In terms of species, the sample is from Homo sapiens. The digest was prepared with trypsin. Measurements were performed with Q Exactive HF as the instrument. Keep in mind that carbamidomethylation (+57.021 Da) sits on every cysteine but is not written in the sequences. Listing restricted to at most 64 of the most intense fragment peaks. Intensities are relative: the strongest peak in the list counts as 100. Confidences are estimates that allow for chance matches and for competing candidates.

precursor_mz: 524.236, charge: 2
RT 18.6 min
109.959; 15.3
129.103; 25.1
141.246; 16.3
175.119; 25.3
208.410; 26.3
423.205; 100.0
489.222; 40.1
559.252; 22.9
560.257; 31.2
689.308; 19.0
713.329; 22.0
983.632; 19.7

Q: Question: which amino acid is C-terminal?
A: That is arginine (R).

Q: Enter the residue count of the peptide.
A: Number of residues: 9.

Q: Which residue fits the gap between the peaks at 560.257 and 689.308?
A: Measured gap 129.051 versus residue mass 129.043: a match to glutamate (E).

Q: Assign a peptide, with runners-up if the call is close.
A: SDREAPGCR
Estimated confidence: 0.99

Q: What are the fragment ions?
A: 175.119 y1, 423.205 y7++, 489.222 y4, 559.252 b5, 560.257 y5, 689.308 y6, 713.329 b7

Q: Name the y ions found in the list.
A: y1, y4, y5, y6 and y7.

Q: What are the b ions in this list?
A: b5 and b7.

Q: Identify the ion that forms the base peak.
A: Peak at m/z 423.205, assigned y7++: the last 7 residues (REAPGCR), charge 2+.

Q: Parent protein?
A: Vacuolar protein sorting-associated protein 11 homolog (VPS11, Q9H270), residues 579 to 587.